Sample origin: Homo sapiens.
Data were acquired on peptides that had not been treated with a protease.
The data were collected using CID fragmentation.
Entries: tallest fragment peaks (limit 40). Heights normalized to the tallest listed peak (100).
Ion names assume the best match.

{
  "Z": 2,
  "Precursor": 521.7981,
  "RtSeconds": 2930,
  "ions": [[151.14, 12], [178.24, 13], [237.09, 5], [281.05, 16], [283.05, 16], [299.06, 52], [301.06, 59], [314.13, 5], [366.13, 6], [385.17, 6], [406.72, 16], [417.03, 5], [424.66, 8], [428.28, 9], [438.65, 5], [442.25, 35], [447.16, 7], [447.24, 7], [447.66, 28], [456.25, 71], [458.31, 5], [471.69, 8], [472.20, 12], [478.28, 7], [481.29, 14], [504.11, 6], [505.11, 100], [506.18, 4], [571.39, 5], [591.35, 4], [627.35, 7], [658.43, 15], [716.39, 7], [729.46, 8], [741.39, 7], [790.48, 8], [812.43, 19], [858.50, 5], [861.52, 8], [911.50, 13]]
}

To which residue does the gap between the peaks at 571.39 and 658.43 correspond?
Difference 87.04, in line with serine (S) (residue mass 87.03).

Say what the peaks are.
314.13 b3, 385.17 b4, 406.72 b8^2+, 447.24 b9-18^2+, 456.25 b9^2+, 458.31 y4, 478.28 y9^2+, 571.39 y5, 658.43 y6, 729.46 y7, 741.39 b7, 812.43 b8, 858.50 y8, 911.50 b9

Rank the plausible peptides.
SPEASLRAVL
Conf.: 0.99

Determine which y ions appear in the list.
y4, y5, y6, y7, y8 and y9.

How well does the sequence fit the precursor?
m/z (calc) = 521.7982; error = -0.2 ppm.